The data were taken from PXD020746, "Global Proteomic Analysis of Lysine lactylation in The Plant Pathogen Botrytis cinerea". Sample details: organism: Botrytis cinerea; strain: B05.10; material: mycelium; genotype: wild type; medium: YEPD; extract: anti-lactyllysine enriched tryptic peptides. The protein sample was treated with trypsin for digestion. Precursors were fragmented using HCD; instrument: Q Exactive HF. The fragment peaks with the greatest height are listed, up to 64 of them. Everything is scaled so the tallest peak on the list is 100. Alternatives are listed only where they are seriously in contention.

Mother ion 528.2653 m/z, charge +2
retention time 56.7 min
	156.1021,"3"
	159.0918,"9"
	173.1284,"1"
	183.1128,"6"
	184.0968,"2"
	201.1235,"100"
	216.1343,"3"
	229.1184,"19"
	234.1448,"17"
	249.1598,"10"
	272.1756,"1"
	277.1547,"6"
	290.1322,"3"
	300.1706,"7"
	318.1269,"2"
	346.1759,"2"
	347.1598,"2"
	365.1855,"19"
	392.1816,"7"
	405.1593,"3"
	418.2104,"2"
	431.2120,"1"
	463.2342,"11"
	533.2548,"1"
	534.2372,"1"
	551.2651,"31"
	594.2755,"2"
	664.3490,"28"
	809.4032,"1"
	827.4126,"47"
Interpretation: DLYLWMSK
Reliability: 99%
PTMs: none
Chemical formula: C50H74N10O13S
Theoretical neutral mass: 1054.5158 Da
Precursor error: +0.3 ppm
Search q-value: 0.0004
Observed mass: 1054.516 Da
Residues the ladder does not order: D1-L2, S7-K8
Peak annotations:
	156.1021,"3" ?
	159.0918,"9" Imm-W
	173.1284,"1" ?
	183.1128,"6" ?
	184.0968,"2" ?
	201.1235,"100" a2
	216.1343,"3" y2-H2O
	229.1184,"19" b2
	234.1448,"17" y2
	249.1598,"10" internal LY-CO
	272.1756,"1" internal LW-CO
	277.1547,"6" internal LY
	290.1322,"3" internal WM-CO
	300.1706,"7" internal LW
	318.1269,"2" internal WM
	346.1759,"2" ?
	347.1598,"2" ?
	365.1855,"19" y3
	392.1816,"7" b3
	405.1593,"3" internal WMS
	418.2104,"2" ?
	431.2120,"1" internal LWM
	463.2342,"11" internal YLW
	533.2548,"1" y4-H2O
	534.2372,"1" y4-NH3
	551.2651,"31" y4
	594.2755,"2" internal YLWM
	664.3490,"28" y5
	809.4032,"1" y6-H2O
	827.4126,"47" y6